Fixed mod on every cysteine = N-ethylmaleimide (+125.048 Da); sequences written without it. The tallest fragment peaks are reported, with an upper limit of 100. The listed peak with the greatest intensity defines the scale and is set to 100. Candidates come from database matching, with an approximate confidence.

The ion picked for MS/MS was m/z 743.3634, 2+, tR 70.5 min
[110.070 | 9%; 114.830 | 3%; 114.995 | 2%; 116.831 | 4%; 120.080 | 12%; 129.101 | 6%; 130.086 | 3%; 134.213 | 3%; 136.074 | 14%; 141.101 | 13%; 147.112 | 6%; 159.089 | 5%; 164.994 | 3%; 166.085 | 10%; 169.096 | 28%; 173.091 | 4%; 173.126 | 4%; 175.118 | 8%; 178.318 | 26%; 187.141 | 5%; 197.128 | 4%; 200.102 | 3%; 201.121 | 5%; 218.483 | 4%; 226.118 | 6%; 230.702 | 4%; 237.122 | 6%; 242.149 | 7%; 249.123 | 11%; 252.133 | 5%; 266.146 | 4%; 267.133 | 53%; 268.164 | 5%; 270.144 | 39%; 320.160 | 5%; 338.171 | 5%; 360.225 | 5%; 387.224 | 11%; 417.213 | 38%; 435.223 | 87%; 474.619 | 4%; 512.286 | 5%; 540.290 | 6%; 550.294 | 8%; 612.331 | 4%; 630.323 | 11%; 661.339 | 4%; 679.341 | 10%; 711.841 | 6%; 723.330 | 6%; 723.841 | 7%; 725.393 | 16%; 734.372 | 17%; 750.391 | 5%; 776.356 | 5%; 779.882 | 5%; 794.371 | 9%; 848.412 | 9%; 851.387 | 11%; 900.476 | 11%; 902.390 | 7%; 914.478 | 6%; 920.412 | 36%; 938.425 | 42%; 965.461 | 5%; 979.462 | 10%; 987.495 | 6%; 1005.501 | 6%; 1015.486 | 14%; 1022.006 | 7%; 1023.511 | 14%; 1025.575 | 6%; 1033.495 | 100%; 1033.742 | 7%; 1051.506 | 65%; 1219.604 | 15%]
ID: ELHGLEDGSIPATF (0.99)
Mods: none; Molecular formula: C66H100N16O23; Theoretical neutral mass: 1484.7147 Da; Precursor neutral mass: 1484.712 Da
Peaks accounted for: 110.070 imm(H); 120.080 imm(F); 141.101 internal PA-CO; 166.085 y1; 169.096 internal PA; 173.091 internal AT; 201.121 internal SI; 249.123 y2-H2O; 252.133 internal PAT-H2O; 267.133 y2; 270.144 internal PAT; 320.160 y3-H2O; 338.171 y3; 417.213 y4-H2O; 435.223 y4; 550.294 b5; 661.339 b6-H2O; 679.341 b6; 734.372 precursor-H2O^2; 776.356 b7-H2O; 794.371 b7; 851.387 b8; 920.412 b9-H2O; 938.425 b9; 1023.511 a10; 1033.495 b10-H2O; 1051.506 b10; 1219.604 b12

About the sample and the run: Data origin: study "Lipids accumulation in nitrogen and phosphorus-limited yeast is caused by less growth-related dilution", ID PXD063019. Organisms in this study: Yarrowia lipolytica and Rhodotorula toruloides. Sample details: strain: IFO0880; material: cells; method: label-free data-dependent acquisition, Orbitrap Fusion Lumos. Proteolytic enzyme: trypsin. Fragment ions were generated by HCD.